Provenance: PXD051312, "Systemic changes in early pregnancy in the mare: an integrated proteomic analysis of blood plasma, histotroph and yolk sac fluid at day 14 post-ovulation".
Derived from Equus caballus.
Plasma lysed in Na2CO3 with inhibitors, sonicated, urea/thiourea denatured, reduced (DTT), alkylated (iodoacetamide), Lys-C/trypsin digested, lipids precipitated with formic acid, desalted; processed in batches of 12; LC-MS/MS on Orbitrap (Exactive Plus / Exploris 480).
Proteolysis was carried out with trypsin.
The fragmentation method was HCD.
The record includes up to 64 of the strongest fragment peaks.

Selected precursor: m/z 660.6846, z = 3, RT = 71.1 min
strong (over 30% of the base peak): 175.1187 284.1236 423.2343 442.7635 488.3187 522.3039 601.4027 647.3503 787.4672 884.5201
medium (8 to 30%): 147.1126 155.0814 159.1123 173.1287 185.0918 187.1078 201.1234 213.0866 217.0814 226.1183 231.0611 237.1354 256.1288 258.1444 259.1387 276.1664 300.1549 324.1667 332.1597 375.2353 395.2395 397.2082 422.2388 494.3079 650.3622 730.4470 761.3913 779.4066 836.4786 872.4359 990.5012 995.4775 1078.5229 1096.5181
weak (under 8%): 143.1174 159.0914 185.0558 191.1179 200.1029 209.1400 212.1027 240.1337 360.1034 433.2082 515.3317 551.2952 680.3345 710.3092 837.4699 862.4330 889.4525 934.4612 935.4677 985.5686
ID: VSVHVQETDTPGELLVTR 0.99
Modified residues: none
Molecular formula: C85H142N24O30
Theoretical neutral mass: 1979.0324 Da
Cleavages seen: 14 of 17
Protein match: Myosin light chain kinase 3 (MYLK3, F6QXX1)
Taxon: Equus caballus
Neutral mass: 1979.032 Da
Residues whose order the peaks leave open: V1-S2, V3-H4, T8-D9
Assignments: {"175.12": "y1", "276.17": "y2", "375.24": "y3", "488.32": "y4", "601.40": "y5", "730.45": "y6", "787.47": "y7", "884.52": "y8", "442.76": "y8^2", "985.57": "y9", "187.11": "b2", "423.23": "b4", "522.30": "b5", "650.36": "b6", "779.41": "b7", "995.48": "b9", "1096.52": "b10", "259.14": "y2-NH3", "761.39": "b7-H2O", "1078.52": "b10-H2O", "159.11": "a2", "395.24": "a4", "494.31": "a5", "155.08": "internal-PG", "173.13": "internal-VT-CO", "201.12": "internal-VT", "209.14": "internal-VH-CO", "217.08": "internal-TD", "237.14": "internal-VH", "256.13": "internal-TPG", "284.12": "internal-PGE", "300.15": "internal-GEL", "324.17": "internal-SVH", "397.21": "internal-PGEL"}